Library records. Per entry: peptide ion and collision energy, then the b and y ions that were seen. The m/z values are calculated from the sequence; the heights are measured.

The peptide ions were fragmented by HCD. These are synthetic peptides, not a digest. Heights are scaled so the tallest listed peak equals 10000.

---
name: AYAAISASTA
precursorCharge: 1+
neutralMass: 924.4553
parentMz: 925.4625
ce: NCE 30
peaks:
- [191.103, 400, "y2"]
- [235.108, 2000, "b2"]
- [278.135, 300, "y3"]
- [306.145, 10000, "b3"]
- [377.182, 9502, "b4"]
- [436.204, 600, "y5"]
- [490.266, 1500, "b5"]
- [549.288, 400, "y6"]
- [577.298, 1000, "b6"]
- [620.325, 200, "y7"]
- [648.335, 600, "b7"]
- [735.367, 200, "b8"]

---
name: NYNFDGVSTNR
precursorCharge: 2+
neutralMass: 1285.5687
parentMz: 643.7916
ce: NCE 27
peaks:
- [175.119, 400, "y1"]
- [278.114, 7798, "b2"]
- [289.162, 500, "y2"]
- [390.210, 1000, "y3"]
- [392.156, 2900, "b3"]
- [448.217, 100, "y8 2+"]
- [477.242, 6499, "y4"]
- [505.239, 300, "y9 2+"]
- [539.225, 1000, "b4"]
- [576.310, 1000, "y5"]
- [586.770, 500, "y10 2+"]
- [633.331, 6602, "y6"]
- [654.252, 300, "b5"]
- [748.358, 7100, "y7"]
- [810.342, 300, "b7"]
- [895.427, 6201, "y8"]
- [1009.470, 10000, "y9"]

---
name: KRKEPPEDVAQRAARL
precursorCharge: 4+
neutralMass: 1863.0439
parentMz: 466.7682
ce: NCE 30
peaks:
- [271.674, 2100, "b4 2+"]
- [285.203, 200, "b2"]
- [320.200, 3501, "b5 2+"]
- [368.727, 1500, "b6 2+"]
- [393.241, 600, "y7 2+"]
- [409.226, 1000, "y11 3+"]
- [413.298, 700, "b3"]
- [430.277, 300, "y4"]
- [433.248, 1700, "b7 2+"]
- [441.577, 7100, "y12 3+"]
- [442.775, 2900, "y8 2+"]
- [478.932, 200, "b12 3+"]
- [490.762, 1400, "b8 2+"]
- [500.288, 3999, "y9 2+"]
- [540.296, 500, "b9 2+"]
- [542.341, 2600, "b4"]
- [564.810, 3999, "y10 2+"]
- [575.814, 200, "b10 2+"]
- [579.324, 300, "y15 3+"]
- [613.336, 10000, "y11 2+"]
- [639.394, 400, "b5"]
- [661.862, 3401, "y12 2+"]

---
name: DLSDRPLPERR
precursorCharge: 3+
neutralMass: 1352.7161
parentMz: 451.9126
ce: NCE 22
peaks:
- [166.114, 3333, "y2 2+"]
- [462.280, 3333, "y7 2+"]
- [563.310, 10000, "y9 2+"]

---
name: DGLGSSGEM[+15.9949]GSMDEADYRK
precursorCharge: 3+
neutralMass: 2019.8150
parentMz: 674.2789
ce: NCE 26
peaks:
- [147.113, 200, "y1"]
- [173.056, 300, "b2"]
- [286.140, 1100, "b3"]
- [343.161, 500, "b4"]
- [430.193, 200, "b5"]
- [466.277, 600, "y3"]
- [581.304, 200, "y4"]
- [586.256, 200, "y10 2+"]
- [652.341, 300, "y5"]
- [659.774, 600, "y11 2+"]
- [724.295, 400, "y12 2+"]
- [752.806, 1700, "y13 2+"]
- [781.384, 400, "y6"]
- [796.322, 3101, "y14 2+"]
- [839.838, 2300, "y15 2+"]
- [850.325, 300, "b9"]
- [868.349, 10000, "y16 2+"]
- [896.411, 500, "y7"]
- [924.891, 300, "y17 2+"]
- [1027.451, 100, "y8"]
- [1171.505, 400, "y10"]

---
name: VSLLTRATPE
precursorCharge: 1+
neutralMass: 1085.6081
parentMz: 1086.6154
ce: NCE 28
peaks:
- [245.113, 2100, "y2"]
- [300.192, 1600, "b3"]
- [346.161, 1000, "y3"]
- [413.276, 1899, "b4"]
- [514.324, 900, "b5"]
- [573.299, 1100, "y5"]
- [670.425, 10000, "b6"]
- [674.347, 1200, "y6"]
- [741.462, 3501, "b7"]
- [787.431, 1000, "y7"]
- [842.509, 8999, "b8"]
- [900.515, 1200, "y8"]
- [939.562, 600, "b9"]

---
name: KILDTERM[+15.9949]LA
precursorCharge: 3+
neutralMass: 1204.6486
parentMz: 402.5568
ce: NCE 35
peaks:
- [203.139, 1364, "y2"]
- [242.186, 2955, "b2"]
- [355.270, 2728, "b3"]
- [428.748, 10000, "b7 2+"]
- [470.297, 3865, "b4"]
- [502.266, 3865, "b8 2+"]
- [506.276, 2500, "y4"]
- [635.318, 1364, "y5"]
- [700.388, 227, "b6"]
- [736.366, 455, "y6"]
- [856.489, 227, "b7"]

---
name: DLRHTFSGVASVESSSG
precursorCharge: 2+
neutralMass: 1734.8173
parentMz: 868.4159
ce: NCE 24
peaks:
- [163.071, 500, "y2"]
- [250.103, 600, "y3"]
- [337.135, 900, "y4"]
- [385.219, 800, "b3"]
- [457.728, 500, "b8 2+"]
- [466.178, 1801, "y5"]
- [507.262, 800, "b9 2+"]
- [522.278, 900, "b4"]
- [542.780, 1899, "b10 2+"]
- [565.246, 800, "y6"]
- [586.296, 2800, "b11 2+"]
- [623.326, 700, "b5"]
- [635.831, 1000, "b12 2+"]
- [700.352, 10000, "b13 2+"]
- [723.316, 1000, "y8"]
- [743.868, 4099, "b14 2+"]
- [770.394, 1600, "b6"]
- [787.384, 2300, "b15 2+"]
- [810.902, 800, "y16 2+"]
- [822.384, 1899, "y9"]
- [830.900, 2900, "b16 2+"]
- [857.426, 1100, "b7"]
- [879.405, 400, "y10"]
- [966.437, 700, "y11"]
- [1013.516, 3301, "b9"]
- [1084.553, 3000, "b10"]
- [1171.585, 1600, "b11"]
- [1270.654, 3301, "b12"]
- [1399.696, 1500, "b13"]

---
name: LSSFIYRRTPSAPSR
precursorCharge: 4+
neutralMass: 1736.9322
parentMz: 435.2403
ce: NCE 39
peaks:
- [175.119, 4500, "y1"]
- [180.106, 400, "y3 2+"]
- [201.123, 600, "b2"]
- [262.151, 200, "y2"]
- [307.666, 500, "y6 2+"]
- [359.204, 1899, "y3"]
- [397.551, 100, "y10 3+"]
- [430.241, 1100, "y4"]
- [435.246, 400, "y11 3+"]
- [436.241, 600, "y8 2+"]
- [484.269, 1000, "y12 3+"]
- [492.937, 100, "b13 3+"]
- [513.279, 3201, "y13 3+"]
- [514.291, 100, "y9 2+"]
- [517.273, 1600, "y5"]
- [521.947, 300, "b14 3+"]
- [542.290, 10000, "y14 3+"]
- [595.823, 200, "y10 2+"]
- [614.326, 3601, "y6"]
- [652.365, 200, "y11 2+"]
- [715.373, 900, "y7"]
- [738.902, 200, "b13 2+"]

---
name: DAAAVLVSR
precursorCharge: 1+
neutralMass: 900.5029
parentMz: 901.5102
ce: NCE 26
peaks:
- [175.119, 1600, "y1"]
- [262.151, 200, "y2"]
- [329.146, 1300, "b4"]
- [428.214, 1899, "b5"]
- [474.303, 300, "y4"]
- [541.298, 3000, "b6"]
- [640.366, 1899, "b7"]
- [715.446, 500, "y7"]
- [727.398, 600, "b8"]
- [786.483, 10000, "y8"]

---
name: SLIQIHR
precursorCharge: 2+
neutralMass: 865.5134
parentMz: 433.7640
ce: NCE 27
peaks:
- [175.119, 1801, "y1"]
- [201.123, 5298, "b2"]
- [277.164, 500, "y4 2+"]
- [312.178, 2200, "y2"]
- [314.207, 1000, "b3"]
- [333.706, 5601, "y5 2+"]
- [390.248, 900, "y6 2+"]
- [425.262, 4900, "y3"]
- [442.266, 600, "b4"]
- [553.320, 10000, "y4"]
- [555.350, 200, "b5"]
- [666.405, 9102, "y5"]
- [692.409, 200, "b6"]

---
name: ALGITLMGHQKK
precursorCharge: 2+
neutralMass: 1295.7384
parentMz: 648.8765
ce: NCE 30
peaks:
- [147.113, 2100, "y1"]
- [185.128, 2900, "b2"]
- [242.150, 5200, "b3"]
- [275.208, 600, "y2"]
- [355.234, 1000, "b4"]
- [403.266, 700, "y3"]
- [456.282, 900, "b5"]
- [471.763, 1700, "y8 2+"]
- [528.305, 900, "y9 2+"]
- [540.325, 900, "y4"]
- [556.816, 5400, "y10 2+"]
- [597.347, 3201, "y5"]
- [613.358, 1300, "y11 2+"]
- [728.387, 3701, "y6"]
- [841.471, 3701, "y7"]
- [942.519, 10000, "y8"]
- [1022.545, 500, "b10"]
- [1055.603, 700, "y9"]
- [1112.625, 3999, "y10"]
- [1150.640, 400, "b11"]